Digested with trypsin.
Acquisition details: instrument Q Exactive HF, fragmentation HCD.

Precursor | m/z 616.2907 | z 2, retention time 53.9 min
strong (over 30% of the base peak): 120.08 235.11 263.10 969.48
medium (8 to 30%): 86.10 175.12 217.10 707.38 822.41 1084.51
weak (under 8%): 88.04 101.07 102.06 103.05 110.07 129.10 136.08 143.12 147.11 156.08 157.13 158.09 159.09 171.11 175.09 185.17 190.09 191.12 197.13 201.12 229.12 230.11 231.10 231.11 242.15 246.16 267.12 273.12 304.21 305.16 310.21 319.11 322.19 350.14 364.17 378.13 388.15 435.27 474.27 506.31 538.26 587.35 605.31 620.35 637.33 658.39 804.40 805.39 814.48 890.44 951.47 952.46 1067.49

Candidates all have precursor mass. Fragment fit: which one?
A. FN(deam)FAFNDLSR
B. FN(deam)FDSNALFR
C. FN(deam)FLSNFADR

Choice B, FN(deam)FDSNALFR. For the b and y ions, the match counts are 5 for A, 10 for B and 5 for C.

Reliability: secure, 99%
Identified fragments: 120.08 -> imm F, 235.11 -> a2, 969.48 -> y8, 263.10 -> b2, 707.38 -> y6, 822.41 -> y7, 86.10 -> imm L/I, 1084.51 -> y9, 175.12 -> y1, 322.19 -> y2, 620.35 -> y5, 506.31 -> y4, 435.27 -> y3, 952.46 -> y8-NH3, 804.40 -> y7-H2O, 388.15 -> int DSNA, 378.13 -> int N(deam)FD, 305.16 -> y2-NH3, 88.04 -> imm D, 951.47 -> y8-H2O, 273.12 -> int SNA, 158.09 -> y1-NH3, 350.14 -> int FDS